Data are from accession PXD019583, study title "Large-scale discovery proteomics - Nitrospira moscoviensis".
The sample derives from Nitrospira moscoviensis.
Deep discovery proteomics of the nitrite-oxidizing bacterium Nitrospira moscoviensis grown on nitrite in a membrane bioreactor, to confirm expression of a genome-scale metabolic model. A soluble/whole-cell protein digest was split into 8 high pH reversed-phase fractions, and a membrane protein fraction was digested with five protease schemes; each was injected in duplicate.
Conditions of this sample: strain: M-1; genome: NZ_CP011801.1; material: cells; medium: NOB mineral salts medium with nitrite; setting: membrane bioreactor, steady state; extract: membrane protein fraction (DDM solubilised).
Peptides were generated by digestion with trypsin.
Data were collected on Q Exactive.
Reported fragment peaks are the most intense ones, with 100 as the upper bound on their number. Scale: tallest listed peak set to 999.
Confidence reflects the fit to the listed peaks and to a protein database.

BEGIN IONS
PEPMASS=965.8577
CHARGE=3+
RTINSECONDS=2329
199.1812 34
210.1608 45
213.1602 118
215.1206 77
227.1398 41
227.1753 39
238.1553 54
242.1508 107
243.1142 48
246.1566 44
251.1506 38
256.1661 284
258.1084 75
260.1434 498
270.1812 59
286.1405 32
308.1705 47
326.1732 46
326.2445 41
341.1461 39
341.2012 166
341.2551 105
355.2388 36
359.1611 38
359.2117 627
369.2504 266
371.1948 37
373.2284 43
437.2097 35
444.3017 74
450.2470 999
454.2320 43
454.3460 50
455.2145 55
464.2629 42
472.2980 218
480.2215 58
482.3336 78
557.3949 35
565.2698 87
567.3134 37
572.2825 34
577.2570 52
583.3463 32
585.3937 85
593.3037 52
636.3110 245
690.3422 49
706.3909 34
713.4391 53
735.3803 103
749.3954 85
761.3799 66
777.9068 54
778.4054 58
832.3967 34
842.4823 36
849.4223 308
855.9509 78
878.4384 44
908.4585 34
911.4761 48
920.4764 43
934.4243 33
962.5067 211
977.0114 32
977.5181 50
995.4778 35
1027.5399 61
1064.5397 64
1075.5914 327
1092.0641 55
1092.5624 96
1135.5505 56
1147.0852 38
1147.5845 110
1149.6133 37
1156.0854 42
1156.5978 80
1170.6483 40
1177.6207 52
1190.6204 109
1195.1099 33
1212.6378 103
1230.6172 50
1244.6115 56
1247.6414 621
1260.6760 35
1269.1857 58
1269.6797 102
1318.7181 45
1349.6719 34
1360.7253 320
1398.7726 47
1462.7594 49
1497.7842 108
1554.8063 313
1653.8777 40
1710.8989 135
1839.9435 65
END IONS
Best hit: MKVILQETLEGVGHLGDLINVADGFAR
Posterior probability: 99%
Close rivals: none
Modified residues: none
Calculated mass: 2894.5324 Da
Backbone bonds with an ion: 23 of 26
Protein: Large ribosomal subunit protein bL9 (rplI, A0A0K2G6G8)
Protein's organism: Nitrospira moscoviensis
Explained peaks:
| m/z | ion |
|---|---|
| 199.1812 | internal-IL-CO |
| 213.1602 | internal-VI |
| 227.1753 | internal-IL |
| 242.1508 | internal-LQ |
| 243.1142 | b(2)-NH3 |
| 246.1566 | y(2) |
| 251.1506 | internal-HL |
| 258.1084 | internal-QE |
| 260.1434 | b(2) |
| 286.1405 | internal-EGV |
| 308.1705 | internal-GHL |
| 326.2445 | internal-VIL |
| 341.2012 | b(3)-H2O |
| 341.2551 | internal-KVI |
| 359.2117 | b(3) |
| 371.1948 | internal-LQE |
| 444.3017 | a(4) |
| 450.2470 | y(4) |
| 472.2980 | b(4) |
| 565.2698 | y(5) |
| 636.3110 | y(6) |
| 713.4391 | b(6) |
| 735.3803 | y(7) |
| 749.3954 | y(14) 2+ |
| 777.9068 | y(15) 2+ |
| 778.4054 | y(15) 2+ isotope |
| 832.3967 | y(8)-NH3 |
| 842.4823 | b(7) |
| 849.4223 | y(8) |
| 855.9509 | y(17) 2+ |
| 911.4761 | y(18)-H2O 2+ |
| 920.4764 | y(18) 2+ |
| 962.5067 | y(9) |
| 977.0114 | y(19) 2+ |
| 977.5181 | y(19) 2+ isotope |
| 1027.5399 | y(20) 2+ |
| 1075.5914 | y(10) |
| 1092.0641 | y(21) 2+ |
| 1092.5624 | y(21) 2+ isotope |
| 1147.0852 | y(22)-H2O 2+ |
| 1147.5845 | y(22)-NH3 2+ |
| 1156.0854 | y(22) 2+ |
| 1190.6204 | y(11) |
| 1212.6378 | y(23) 2+ |
| 1230.6172 | y(12)-NH3 |
| 1247.6414 | y(12) |
| 1269.1857 | y(24) 2+ |
| 1269.6797 | y(24) 2+ isotope |
| 1318.7181 | y(25) 2+ |
| 1360.7253 | y(13) |
| 1398.7726 | b(13) |
| 1497.7842 | y(14) |
| 1554.8063 | y(15) |
| 1653.8777 | y(16) |
| 1710.8989 | y(17) |
| 1839.9435 | y(18) |